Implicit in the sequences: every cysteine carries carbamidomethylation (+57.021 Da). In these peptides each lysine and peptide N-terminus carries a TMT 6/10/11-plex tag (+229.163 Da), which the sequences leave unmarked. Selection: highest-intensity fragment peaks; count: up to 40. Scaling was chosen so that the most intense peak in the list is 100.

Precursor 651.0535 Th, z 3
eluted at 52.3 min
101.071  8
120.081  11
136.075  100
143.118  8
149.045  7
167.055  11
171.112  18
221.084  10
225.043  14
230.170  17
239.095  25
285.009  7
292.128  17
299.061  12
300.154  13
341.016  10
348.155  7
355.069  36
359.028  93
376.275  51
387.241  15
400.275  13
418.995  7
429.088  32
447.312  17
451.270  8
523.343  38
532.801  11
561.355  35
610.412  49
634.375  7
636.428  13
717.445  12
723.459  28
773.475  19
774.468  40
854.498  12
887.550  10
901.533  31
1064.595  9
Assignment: GLPLYQYLGGVNAK
Estimated probability: 99%
Chemical formula: C86[13C]8H149N19[15N]2O23; Calculated mass: 1950.1344 Da; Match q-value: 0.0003; Protein's organism: Oceanidesulfovibrio marinus; Termini: one end was not made by the enzyme
Explained peaks: 136.08 = Y immonium | 376.28 = y1 | 610.41 = b4 | 774.47 = y6 | 561.36 = y3 | 901.53 = b6 | 773.48 = b5 | 171.11 = int. LG | 292.13 = int. YQ | 230.17 = cleaved tag | 447.31 = y2 | 400.28 = b2 | 717.45 = y5 | 887.55 = y7 | 1064.60 = b7 | 101.07 = Q immonium | 143.12 = int. LG-CO

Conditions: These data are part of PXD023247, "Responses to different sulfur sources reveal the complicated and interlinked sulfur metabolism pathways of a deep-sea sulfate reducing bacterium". The sample material stems from Oceanidesulfovibrio marinus. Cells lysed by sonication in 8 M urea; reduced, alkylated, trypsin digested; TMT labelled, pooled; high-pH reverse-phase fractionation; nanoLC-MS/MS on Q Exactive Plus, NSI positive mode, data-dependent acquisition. The sample: run type: fraction series; strain: CS1; material: cells. Peptides were generated by digestion with trypsin. Fragmentation was carried out by HCD, with Q Exactive Plus as the instrument.